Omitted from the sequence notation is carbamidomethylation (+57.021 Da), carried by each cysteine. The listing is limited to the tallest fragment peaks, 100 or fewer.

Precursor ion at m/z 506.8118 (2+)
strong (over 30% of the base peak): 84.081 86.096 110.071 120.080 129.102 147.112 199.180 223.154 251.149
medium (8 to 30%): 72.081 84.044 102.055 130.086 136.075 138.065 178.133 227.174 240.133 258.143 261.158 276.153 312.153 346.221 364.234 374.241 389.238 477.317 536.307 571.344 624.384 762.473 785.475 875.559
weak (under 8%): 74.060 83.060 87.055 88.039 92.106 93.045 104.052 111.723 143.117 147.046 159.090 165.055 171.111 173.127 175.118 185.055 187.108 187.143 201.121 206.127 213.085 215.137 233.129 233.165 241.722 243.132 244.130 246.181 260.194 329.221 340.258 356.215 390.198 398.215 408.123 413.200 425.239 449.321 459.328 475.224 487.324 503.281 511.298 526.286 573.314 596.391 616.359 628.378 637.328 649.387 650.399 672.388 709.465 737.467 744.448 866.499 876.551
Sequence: HILLFLEK (confidence 0.99)
Modifications: none; Molecular formula: C50H81N11O11; Calculated mass: 1011.6117 Da; Mass error: -2.6 ppm; Backbone bonds with an ion: 7 of 7; From protein: Protein disulfide-isomerase (MEDL_49254, A0A8S3TYR7); Measured neutral mass: 1011.609 Da; Order taken from the database: none
Fragment ions: y1 147.11; y2 276.15; y3 389.24; y4 536.31; y5 649.39; y6 762.47; y7 875.56; b2 251.15; b3 364.23; b4 477.32; b5 624.38; b6 737.47; y1-H2O 129.10; y1-NH3 130.09; y2-H2O 258.14; b3-H2O 346.22; a2 223.15; a4 449.32; a5 596.39; internal IL-CO 199.18; internal LE-CO 215.14; internal IL 227.17; internal LF-CO 233.17; internal LE 243.13; internal LF 261.16; internal ILL 340.26; internal LLF 374.24; internal FLE 390.20; internal ILLF 487.32; internal LFLE 503.28; Imm-E-H2O 84.04; Imm-K-NH3 84.08; Imm-L/I 86.10; Imm-E 102.06; Imm-H 110.07; Imm-F 120.08

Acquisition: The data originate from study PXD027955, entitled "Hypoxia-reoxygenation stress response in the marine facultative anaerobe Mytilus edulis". The biological source of the sample is Mytilus edulis. Sample details: material: digestive gland mitochondria; extract: phosphoprotein enrichment; treatment: hypoxia-reoxygenation (10 min anoxia, 15 min reoxygenation). Proteins were subjected to digestion with trypsin. Acquired on Q Exactive.